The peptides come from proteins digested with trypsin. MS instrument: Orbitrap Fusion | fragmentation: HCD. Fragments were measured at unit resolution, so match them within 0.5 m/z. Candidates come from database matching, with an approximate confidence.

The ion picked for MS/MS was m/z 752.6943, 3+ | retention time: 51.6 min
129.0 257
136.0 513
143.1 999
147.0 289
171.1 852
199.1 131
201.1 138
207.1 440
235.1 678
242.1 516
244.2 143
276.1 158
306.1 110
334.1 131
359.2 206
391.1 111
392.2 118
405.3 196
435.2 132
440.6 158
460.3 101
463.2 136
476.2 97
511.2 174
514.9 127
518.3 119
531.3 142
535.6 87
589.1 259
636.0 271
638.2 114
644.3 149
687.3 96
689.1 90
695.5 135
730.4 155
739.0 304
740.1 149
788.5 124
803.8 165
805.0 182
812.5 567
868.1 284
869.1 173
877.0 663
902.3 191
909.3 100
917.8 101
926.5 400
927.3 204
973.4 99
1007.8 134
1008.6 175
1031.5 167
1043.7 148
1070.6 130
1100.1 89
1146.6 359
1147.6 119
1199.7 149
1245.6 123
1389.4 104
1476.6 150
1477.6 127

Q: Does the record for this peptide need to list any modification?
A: No, none.

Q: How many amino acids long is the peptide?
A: A total of 20 residues.

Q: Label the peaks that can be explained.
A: y1 (147.0); y2 (276.1); y4 (518.3); y5 (589.1); y6++ (359.2); y8 (902.3); y9 (1031.5); y10 (1146.6); y11++ (638.2); y12 (1389.4); y12++ (695.5); y13 (1476.6); y13++ (739.0); y14++ (812.5); y15++ (877.0); y17++ (1007.8); y18++ (1043.7); y19++ (1100.1); b2 (171.1); b3 (242.1); y1-H2O (129.0); a2 (143.1); y3 or b4 (405.3); y16++ or b17++ (926.5); imm Y (136.0); y10 M+1 (1147.6); y13 M+1 (1477.6)

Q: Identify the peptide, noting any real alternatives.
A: GIAYVEFSNEDEANKALEEK
ID confidence: 0.99
Also possible: none found

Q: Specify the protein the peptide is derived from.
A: Nucleolin (ncl, P20397), residues 363 to 382; number of other genes with the same peptide: 1.

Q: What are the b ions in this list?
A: b2 and b3.